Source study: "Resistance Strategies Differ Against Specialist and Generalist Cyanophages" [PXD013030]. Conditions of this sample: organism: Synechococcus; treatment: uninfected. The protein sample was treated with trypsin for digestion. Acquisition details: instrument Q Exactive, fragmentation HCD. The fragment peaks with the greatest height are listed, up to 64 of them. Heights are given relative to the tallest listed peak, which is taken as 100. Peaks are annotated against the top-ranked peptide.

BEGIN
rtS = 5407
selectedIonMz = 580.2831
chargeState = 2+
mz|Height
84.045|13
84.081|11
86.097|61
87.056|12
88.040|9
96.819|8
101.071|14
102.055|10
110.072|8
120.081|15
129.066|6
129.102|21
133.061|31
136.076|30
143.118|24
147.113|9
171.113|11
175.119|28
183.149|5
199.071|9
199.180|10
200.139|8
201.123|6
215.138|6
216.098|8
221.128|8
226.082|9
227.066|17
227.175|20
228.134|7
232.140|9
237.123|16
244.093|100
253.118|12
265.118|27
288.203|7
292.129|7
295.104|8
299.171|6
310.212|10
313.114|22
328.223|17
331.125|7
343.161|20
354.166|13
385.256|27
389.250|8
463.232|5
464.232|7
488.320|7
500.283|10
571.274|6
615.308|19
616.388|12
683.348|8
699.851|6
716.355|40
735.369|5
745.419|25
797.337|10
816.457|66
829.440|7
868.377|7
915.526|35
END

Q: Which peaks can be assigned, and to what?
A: y1 +R at 175.119, y2 +L at 288.203, y3 +P at 385.256, y4 +D at 500.283, y5 +D at 615.308, y6 +T at 716.355, y7 +L at 829.440, b3 +ESN at 331.125, b2-18 at 199.071, b3-18 at 313.114, a1 at 102.055, p-18^2+ at 571.274, imm. E-18 at 84.045, imm. L/I at 86.097, imm. N at 87.056, imm. D at 88.040

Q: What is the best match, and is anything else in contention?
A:
1. ESNLTDDPLR | 98%
Probably co-isolated: DQVAEQVTLR [z=2] - b2 at 244.093, b3 at 343.161, y3 at 389.250, y4 at 488.320, y6 at 745.419, y7 at 816.457, y8 at 915.526